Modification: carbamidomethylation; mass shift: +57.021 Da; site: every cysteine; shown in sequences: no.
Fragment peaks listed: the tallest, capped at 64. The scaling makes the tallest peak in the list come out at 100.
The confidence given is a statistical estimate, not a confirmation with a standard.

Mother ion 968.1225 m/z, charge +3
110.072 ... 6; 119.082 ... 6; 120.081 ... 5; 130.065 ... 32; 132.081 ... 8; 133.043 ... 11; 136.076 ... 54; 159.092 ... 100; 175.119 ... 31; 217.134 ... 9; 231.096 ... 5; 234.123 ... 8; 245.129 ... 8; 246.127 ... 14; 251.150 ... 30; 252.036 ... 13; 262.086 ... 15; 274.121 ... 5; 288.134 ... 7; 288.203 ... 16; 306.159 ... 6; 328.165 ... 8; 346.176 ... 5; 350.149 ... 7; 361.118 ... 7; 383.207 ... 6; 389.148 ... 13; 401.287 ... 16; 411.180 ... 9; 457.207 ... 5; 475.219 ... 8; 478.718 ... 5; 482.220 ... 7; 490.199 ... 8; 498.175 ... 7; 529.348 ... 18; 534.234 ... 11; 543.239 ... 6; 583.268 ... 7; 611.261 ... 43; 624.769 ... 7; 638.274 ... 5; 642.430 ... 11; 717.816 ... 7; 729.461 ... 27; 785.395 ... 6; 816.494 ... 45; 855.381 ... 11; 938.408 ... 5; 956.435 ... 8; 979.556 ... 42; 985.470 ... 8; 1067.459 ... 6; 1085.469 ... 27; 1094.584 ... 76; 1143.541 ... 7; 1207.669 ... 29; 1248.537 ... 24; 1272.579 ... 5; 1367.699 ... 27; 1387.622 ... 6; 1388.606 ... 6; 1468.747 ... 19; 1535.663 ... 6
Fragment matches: 175.119 is y1 | 288.203 is y2 | 401.287 is y3 | 529.348 is y4 | 642.430 is y5 | 729.461 is y6 | 816.494 is y7 | 979.556 is y8 | 1094.584 is y9 | 1207.669 is y10 | 1367.699 is y11 | 1468.747 is y12 | 251.150 is b2 | 411.180 is b3 | 482.220 is b4 | 611.261 is b5 | 855.381 is b7 | 956.435 is b8 | 478.718 is b8++ | 1085.469 is b9 | 543.239 is b9++ | 1248.537 is b10 | 624.769 is b10++ | 717.816 is b11++ | 1535.663 is b12 | 1067.459 is b9-H2O | 534.234 is b9-H2O++ | 583.268 is a5 | 217.134 is internal-PF-CO | 231.096 is internal-TE | 245.129 is internal-PF | 246.127 is internal-CI-CO | 262.086 is internal-TC | 274.121 is internal-CI | 288.134 is internal-WT | 328.165 is internal-PFT-H2O | 346.176 is internal-PFT | 350.149 is internal-YW | 361.118 is internal-CAE | 389.148 is internal-CID | 475.219 is internal-EPFT | 490.199 is internal-TCID | 498.175 is internal-HCAE | 110.072 is imm. H | 120.081 is imm. F | 133.043 is imm. C(cam) | 136.076 is imm. Y | 159.092 is imm. W
Sequence: LHCAEPFTEYWTCIDYSSLQLLR
Estimated probability: 0.99
Could also be: n/a
Modified residues: only the fixed ones | Chemical formula: C131H192N32O39S2 | Bonds covered: 20 of 22 | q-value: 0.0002 | Protein match: NADH dehydrogenase [ubiquinone] 1 alpha subcomplex subunit 8 (NDUFA8, A0ABI7XNX8) | Residues: 173-195 | Neutral mass: 2901.346 Da | Order not fixed by the main ion series: L1-H2, P6-F7

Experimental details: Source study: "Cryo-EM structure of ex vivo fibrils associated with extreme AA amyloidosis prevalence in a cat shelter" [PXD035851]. Organism: Felis catus. Recorded for this sample: strain: domestic short hair; material: kidney; health: AA amyloidosis with renal failure; setting: animal shelter. Proteins were cut into peptides with trypsin. Which instrument and fragmentation? Q Exactive and HCD.